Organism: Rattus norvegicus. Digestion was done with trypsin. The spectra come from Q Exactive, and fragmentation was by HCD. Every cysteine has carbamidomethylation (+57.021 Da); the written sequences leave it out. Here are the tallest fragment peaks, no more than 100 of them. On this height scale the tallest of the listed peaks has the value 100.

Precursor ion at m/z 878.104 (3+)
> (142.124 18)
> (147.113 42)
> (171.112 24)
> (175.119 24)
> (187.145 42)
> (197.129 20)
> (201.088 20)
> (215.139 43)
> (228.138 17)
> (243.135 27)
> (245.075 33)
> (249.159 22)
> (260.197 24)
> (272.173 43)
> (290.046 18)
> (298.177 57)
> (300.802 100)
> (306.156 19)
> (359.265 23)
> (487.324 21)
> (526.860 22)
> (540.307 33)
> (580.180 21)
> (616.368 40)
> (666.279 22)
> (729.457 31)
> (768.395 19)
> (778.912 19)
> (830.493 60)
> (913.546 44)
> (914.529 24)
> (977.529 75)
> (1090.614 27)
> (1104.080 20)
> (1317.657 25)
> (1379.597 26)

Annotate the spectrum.
147.113 y1 | 260.197 y2 | 359.265 y3 | 487.324 y4 | 616.368 y5 | 729.457 y6 | 830.493 y7 | 977.529 y8 | 1090.614 y9 | 215.139 b2 | 1379.597 b12 | 197.129 b2-H2O | 298.177 b3-H2O | 540.307 b5-H2O | 187.145 a2 | 243.135 internal IE | 245.075 internal DE

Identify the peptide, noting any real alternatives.
1. LTTIELSDDFDEYIM[Oxidation]TIEQVIK | 0.99